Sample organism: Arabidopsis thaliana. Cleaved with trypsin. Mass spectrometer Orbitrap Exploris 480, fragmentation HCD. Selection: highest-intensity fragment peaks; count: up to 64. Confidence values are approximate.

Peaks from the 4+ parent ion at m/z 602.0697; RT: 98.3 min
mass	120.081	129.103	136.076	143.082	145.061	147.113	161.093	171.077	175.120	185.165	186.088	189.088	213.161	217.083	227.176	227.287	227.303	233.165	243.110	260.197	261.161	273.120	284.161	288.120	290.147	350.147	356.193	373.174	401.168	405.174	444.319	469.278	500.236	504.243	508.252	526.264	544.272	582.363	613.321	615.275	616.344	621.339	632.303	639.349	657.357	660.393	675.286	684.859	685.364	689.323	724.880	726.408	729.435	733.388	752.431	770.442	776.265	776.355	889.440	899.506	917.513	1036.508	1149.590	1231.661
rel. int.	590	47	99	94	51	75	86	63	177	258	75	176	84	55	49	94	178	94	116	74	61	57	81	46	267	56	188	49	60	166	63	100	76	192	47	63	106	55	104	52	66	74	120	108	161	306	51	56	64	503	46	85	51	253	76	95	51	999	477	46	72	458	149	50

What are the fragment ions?
147.113 y1 +K
260.197 y2 +L
444.319 y4 +AL
660.393 y6 +SE
1231.661 y11
684.859 y12²⁺ +H
733.388 y13²⁺ +P
213.161 b2 +VL
500.236 b5 +DN(deam)G
613.321 b6 +L
726.408 b7 +L
129.103 y1-H2O
724.880 y13-NH3²⁺
185.165 a2
685.364 y12²⁺+i

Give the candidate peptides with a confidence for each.
  VLDN(deam)GLLVDPHDQQSISEALLK: 95%